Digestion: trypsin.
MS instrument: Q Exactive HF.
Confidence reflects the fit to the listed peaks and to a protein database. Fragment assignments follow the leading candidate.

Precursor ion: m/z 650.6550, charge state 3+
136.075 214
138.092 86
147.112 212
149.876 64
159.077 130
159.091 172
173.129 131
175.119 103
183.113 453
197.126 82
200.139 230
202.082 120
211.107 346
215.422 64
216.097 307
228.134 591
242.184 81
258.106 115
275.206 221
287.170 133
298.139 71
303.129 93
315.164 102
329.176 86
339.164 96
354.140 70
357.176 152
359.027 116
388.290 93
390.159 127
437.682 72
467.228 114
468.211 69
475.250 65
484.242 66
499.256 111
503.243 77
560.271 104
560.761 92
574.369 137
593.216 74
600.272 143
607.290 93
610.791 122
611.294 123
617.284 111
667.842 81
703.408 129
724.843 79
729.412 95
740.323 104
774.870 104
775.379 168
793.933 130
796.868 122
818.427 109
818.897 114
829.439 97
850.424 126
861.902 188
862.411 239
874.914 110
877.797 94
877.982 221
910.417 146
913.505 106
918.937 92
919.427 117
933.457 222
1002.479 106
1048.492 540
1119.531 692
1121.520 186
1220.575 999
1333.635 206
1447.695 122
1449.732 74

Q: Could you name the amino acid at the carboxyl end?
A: K, that is, lysine.

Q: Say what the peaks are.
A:
147.112  y1 +K
275.206  y2 +K
388.290  y3 +L
574.369  y4 +W
703.408  y5 +E
818.427  y6 +D
933.457  y7 +D
467.228  y7²⁺
1048.492  y8 +D
1119.531  y9 +A
560.271  y9²⁺
1220.575  y10 +T
610.791  y10²⁺
1447.695  y12 +NL
774.870  y13²⁺ +T
861.902  y15²⁺ +SS
918.937  y16²⁺ +N
228.134  b2 +LN
315.164  b3 +S
503.243  b5 +ST
617.284  b6 +N
910.417  y16-NH3²⁺
211.107  b2-NH3
298.139  b3-NH3
600.272  b6-NH3
200.139  a2
287.170  a3
475.250  a5
202.082  internal NS
216.097  internal TN
242.184  internal LK
303.129  internal STN
390.159  internal NSST
159.091  immonium W
611.294  y10²⁺ 13C

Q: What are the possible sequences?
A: {"LNSSTNLTADDDEWLKK": "99%"}

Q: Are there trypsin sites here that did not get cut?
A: 1 (after K16).

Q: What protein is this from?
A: Cysteine--tRNA ligase (cysS, A0ABM5M3E5), residues 330 to 346.